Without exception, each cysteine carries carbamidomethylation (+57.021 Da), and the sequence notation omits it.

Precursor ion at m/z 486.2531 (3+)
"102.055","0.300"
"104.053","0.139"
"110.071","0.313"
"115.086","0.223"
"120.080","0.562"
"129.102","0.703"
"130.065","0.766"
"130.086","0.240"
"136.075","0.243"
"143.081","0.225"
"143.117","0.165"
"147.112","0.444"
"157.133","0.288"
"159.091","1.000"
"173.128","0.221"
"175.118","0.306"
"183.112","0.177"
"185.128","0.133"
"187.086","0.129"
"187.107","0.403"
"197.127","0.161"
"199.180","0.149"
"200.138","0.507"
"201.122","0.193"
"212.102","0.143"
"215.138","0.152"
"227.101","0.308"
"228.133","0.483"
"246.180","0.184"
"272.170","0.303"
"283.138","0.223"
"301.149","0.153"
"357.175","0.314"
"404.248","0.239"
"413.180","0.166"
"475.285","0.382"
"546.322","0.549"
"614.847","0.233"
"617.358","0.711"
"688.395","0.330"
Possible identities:
#1 NLEPEWAAAASAVK, 99%
Chemical formula: C65H101N17O21
Calculated mass: 1455.7358 Da
Error: +1.1 ppm
Intensity explained: 58%
Bond coverage: 9 of 13
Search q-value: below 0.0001
Species: Sparus aurata
Residues whose order the peaks leave open: N1-L2, P4-W6, S11-A12
What each peak is:
| m/z | ion |
|---|---|
| 102.055 | imm(E) |
| 115.086 | int AA-CO |
| 129.102 | y1-H2O |
| 130.086 | y1-NH3 |
| 143.081 | int AA |
| 147.112 | y1 |
| 159.091 | imm(W) |
| 200.138 | a2 |
| 227.101 | int EP |
| 228.133 | b2 |
| 246.180 | y2 |
| 301.149 | int AAAS |
| 357.175 | b3 |
| 404.248 | y4 |
| 413.180 | int PEW |
| 475.285 | y5 |
| 546.322 | y6 |
| 617.358 | y7 |
| 688.395 | y8 |

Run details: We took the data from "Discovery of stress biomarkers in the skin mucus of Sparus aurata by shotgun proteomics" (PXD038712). The biological source of the sample is Sparus aurata. Sample conditions: material: skin mucus; treatment: hypoxia. The peptides result from digestion with trypsin. Acquired on Q Exactive.